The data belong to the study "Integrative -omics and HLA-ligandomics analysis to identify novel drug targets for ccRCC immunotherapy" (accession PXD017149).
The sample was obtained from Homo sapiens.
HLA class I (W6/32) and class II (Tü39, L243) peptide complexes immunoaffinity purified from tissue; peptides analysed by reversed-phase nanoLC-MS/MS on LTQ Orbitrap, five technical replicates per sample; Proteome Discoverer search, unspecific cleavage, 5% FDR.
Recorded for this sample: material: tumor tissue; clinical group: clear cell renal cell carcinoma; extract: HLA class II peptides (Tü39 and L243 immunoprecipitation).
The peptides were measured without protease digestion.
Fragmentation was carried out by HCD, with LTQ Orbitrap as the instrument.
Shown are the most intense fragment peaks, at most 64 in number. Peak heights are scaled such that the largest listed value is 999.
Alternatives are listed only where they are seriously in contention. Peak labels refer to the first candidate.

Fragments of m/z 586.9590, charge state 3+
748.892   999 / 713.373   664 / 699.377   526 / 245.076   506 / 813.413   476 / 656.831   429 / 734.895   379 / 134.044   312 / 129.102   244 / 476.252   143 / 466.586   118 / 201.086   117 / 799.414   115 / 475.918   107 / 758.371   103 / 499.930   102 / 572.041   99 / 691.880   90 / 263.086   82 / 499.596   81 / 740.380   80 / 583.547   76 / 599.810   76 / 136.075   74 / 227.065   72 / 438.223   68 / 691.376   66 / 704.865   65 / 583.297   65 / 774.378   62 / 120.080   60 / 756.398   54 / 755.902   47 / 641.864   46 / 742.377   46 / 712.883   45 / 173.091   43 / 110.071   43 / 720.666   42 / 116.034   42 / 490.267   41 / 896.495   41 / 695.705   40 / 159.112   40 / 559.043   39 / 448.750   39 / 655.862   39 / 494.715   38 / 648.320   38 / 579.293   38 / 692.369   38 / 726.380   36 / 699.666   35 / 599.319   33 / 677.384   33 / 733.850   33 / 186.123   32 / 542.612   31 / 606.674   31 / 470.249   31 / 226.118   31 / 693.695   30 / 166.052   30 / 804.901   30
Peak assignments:
  116.034 y1-H2O
  134.044 y1
  173.091 int(AE-CO)
  201.086 int(AE)
  226.118 b2-H2O
  245.076 y2-H2O
  263.086 y2
  599.810 b10++
  648.320 b11-NH3++
  656.831 b11++
  699.377 b6
  704.865 b12-NH3++
  713.373 b12++
  740.380 b13-NH3++
  748.892 b13++
  758.371 y13++
  804.901 b14-NH3++
  813.413 b14++
Best match: DKARVEVERDNLAED - 99%
Chemical formula: C71H119N23O29; Explained intensity: 60%; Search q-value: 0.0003; Source protein: Vimentin (VIM, P08670); Protein's organism: Homo sapiens; Order taken from the database: D1-K2, A3-E6, V7-D10